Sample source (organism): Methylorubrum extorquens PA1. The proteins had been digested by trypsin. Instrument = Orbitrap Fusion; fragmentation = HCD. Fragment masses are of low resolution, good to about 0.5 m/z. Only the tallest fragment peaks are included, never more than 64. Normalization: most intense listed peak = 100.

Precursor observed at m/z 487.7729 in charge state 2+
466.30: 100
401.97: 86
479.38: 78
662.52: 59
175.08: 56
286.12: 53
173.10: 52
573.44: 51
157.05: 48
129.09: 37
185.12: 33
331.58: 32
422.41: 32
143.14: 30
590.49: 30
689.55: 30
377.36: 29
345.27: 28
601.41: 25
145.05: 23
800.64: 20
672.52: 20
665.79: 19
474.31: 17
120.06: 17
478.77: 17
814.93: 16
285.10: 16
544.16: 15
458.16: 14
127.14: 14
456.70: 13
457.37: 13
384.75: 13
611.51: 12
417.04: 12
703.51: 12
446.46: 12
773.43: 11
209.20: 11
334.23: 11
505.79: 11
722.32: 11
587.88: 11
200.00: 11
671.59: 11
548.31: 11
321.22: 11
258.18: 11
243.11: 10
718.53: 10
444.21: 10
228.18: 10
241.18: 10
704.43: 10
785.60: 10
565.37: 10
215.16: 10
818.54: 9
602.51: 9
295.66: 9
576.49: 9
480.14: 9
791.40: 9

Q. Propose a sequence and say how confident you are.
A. (carb)-EIVSTARR
P(correct): 90%
Could also be: none in contention

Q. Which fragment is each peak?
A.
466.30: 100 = unknown
401.97: 86 = y7++
479.38: 78 = unknown
662.52: 59 = unknown
175.08: 56 = y1
286.12: 53 = b2
173.10: 52 = b1
573.44: 51 = b5
157.05: 48 = unknown
129.09: 37 = unknown
185.12: 33 = unknown
331.58: 32 = y2
422.41: 32 = unknown
143.14: 30 = unknown
590.49: 30 = y5
689.55: 30 = y6
377.36: 29 = unknown
345.27: 28 = unknown
601.41: 25 = unknown
145.05: 23 = a1
800.64: 20 = b7
672.52: 20 = unknown
665.79: 19 = unknown
474.31: 17 = unknown
120.06: 17 = unknown
478.77: 17 = p-H2O++
814.93: 16 = unknown
285.10: 16 = unknown
544.16: 15 = unknown
458.16: 14 = unknown
127.14: 14 = unknown
456.70: 13 = unknown
457.37: 13 = unknown
384.75: 13 = unknown
611.51: 12 = unknown
417.04: 12 = unknown
703.51: 12 = unknown
446.46: 12 = unknown
773.43: 11 = unknown
209.20: 11 = unknown
334.23: 11 = unknown
505.79: 11 = unknown
722.32: 11 = unknown
587.88: 11 = unknown
200.00: 11 = unknown
671.59: 11 = unknown
548.31: 11 = unknown
321.22: 11 = unknown
258.18: 11 = a2
243.11: 10 = unknown
718.53: 10 = unknown
444.21: 10 = unknown
228.18: 10 = unknown
241.18: 10 = unknown
704.43: 10 = unknown
785.60: 10 = unknown
565.37: 10 = unknown
215.16: 10 = unknown
818.54: 9 = unknown
602.51: 9 = unknown
295.66: 9 = unknown
576.49: 9 = unknown
480.14: 9 = unknown
791.40: 9 = unknown

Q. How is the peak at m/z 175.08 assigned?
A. The identity of the m/z 175.08 peak is y1: the last residue (R), charge 1+.

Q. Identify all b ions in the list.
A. b1, b2, b5 and b7.